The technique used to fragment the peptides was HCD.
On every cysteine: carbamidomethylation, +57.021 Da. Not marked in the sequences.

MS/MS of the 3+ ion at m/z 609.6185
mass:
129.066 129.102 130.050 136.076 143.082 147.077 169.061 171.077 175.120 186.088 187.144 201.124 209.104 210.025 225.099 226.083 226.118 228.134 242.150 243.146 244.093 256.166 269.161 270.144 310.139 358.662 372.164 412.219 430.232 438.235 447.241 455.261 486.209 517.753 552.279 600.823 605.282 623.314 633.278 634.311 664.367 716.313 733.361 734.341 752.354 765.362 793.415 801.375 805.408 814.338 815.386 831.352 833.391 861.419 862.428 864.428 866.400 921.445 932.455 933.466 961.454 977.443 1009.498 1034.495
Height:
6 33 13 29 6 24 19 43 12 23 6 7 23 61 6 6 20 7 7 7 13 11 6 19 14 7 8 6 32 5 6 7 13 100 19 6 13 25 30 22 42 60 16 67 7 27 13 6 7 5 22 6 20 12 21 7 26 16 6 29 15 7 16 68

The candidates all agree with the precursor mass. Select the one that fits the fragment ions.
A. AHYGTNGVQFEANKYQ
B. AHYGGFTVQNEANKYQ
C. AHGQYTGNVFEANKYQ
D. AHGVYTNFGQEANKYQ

Option B. Matched b and y ions stand at 8 for A, 13 for B, 7 for C and 7 for D.

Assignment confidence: 99%
Peak annotations: y(6)-H2O+ 734.34; b(7)-H2O+ 716.31; b(6)+ 633.28; Imm-Y 136.08; y(7)+ 866.40; y(5)+ 623.31; y(1)+ 147.08; b(2)+ 209.10; b(8)-H2O+ 815.39; b(8)+ 833.39; y(4)+ 552.28; b(9)+ 961.45; y(2)+ 310.14; a(6)+ 605.28; y(1)-NH3+ 130.05; b(5)+ 486.21; b(3)+ 372.16; b(7)-H2O++ 358.66; y(6)+ 752.35; y(1)-H2O+ 129.07; y(3)+ 438.24